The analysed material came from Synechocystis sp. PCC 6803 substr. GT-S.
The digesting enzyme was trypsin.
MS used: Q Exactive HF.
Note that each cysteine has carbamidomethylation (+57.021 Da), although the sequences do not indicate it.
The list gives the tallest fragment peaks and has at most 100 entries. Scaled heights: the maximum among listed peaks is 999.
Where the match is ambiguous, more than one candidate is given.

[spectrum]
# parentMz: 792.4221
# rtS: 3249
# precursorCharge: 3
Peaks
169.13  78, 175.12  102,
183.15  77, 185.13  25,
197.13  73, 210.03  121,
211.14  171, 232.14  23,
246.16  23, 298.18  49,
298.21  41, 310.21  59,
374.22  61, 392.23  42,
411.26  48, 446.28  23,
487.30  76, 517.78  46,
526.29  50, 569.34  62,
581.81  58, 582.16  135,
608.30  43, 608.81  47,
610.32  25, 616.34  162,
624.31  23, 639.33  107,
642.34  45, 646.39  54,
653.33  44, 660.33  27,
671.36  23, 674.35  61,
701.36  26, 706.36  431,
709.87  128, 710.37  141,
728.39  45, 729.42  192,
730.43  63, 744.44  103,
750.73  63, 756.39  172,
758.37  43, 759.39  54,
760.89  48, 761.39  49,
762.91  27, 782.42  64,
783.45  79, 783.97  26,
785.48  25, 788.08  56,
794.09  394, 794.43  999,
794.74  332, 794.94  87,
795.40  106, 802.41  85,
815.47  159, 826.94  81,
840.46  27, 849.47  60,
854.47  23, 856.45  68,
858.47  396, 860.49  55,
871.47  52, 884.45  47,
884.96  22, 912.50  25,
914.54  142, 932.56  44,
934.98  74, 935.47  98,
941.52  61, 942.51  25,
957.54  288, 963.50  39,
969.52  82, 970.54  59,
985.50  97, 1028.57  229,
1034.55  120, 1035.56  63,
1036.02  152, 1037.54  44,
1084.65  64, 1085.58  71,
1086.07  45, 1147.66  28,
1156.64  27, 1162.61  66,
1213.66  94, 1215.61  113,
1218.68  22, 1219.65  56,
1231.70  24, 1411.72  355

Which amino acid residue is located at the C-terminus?
That is arginine (R).

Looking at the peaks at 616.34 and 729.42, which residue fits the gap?
It works out to 113.08, which fits leucine or isoleucine (L/I) (residue mass 113.08).

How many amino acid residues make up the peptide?
Its length is 22 residues.

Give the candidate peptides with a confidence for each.
  IM(ox)IHQPLGGAQGQAVEIEIQAR 98%

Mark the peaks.
175.12 y(1)
197.13 b(2)-CH4SO
246.16 y(2)
310.21 b(3)-CH4SO
374.22 b(3)
487.30 y(4)
517.78 b(10)^2
581.81 b(11)^2
610.32 b(12)^2
616.34 y(5)
639.33 b(5)
671.36 y(12)^2
674.35 b(13)^2
701.36 b(14)-NH3^2
709.87 b(14)^2
710.37 b(14)^2 iso1
729.42 y(6)
759.39 b(15)^2
840.46 y(7)-H2O
849.47 b(7)
858.47 y(7)
871.47 b(17)-H2O^2
957.54 y(8)
963.50 b(9)
1028.57 y(9)
1034.55 b(10)
1156.64 y(10)
1162.61 b(11)
1213.66 y(11)

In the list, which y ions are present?
y1, y2, y4, y5, y6, y7, y8, y9, y10, y11 and y12.